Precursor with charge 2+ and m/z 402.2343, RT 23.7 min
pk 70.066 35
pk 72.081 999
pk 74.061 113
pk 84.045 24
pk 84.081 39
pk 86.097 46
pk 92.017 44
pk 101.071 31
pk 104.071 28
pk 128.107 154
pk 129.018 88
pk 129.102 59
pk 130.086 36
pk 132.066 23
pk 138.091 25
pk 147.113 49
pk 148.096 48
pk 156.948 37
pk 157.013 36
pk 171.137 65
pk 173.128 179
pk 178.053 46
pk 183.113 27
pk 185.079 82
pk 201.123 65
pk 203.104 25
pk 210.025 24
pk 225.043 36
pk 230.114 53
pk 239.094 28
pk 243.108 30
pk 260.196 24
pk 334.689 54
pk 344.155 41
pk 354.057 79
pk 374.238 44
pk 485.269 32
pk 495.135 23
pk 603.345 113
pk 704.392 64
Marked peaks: y1 +K 147.113, y2 +L 260.196, y3 +N 374.238, y5 +TQ 603.345, y6 +T 704.392, b2 +VT 201.123, y1-H2O 129.102, y1-NH3 130.086, y4-NH3 485.269, b2-H2O 183.113, a2 173.128, internal TT 203.104, internal TQ 230.114, internal QN 243.108, internal TQN 344.155, immonium V 72.081, immonium T 74.061, immonium Q-NH3 84.045, immonium K-NH3 84.081, immonium L/I 86.097, immonium Q 101.071
Ranking:
1) VTTQNLK, 98%
Mods: none; Calculated monoisotopic mass: 802.4549 Da; Backbone bonds with an ion: 5 of 6; Species: Mycolicibacterium smegmatis; Observed mass: 802.454 Da; Order not fixed by the main ion series: T3-Q4

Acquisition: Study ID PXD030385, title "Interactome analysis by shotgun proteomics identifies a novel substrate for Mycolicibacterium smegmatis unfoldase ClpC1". Origin (species): Mycolicibacterium smegmatis MC2 155. The sample: strain: MC2155; treatment: anti-FLAG co-immunoprecipitation. The protein sample was treated with trypsin for digestion. The data come from Q Exactive.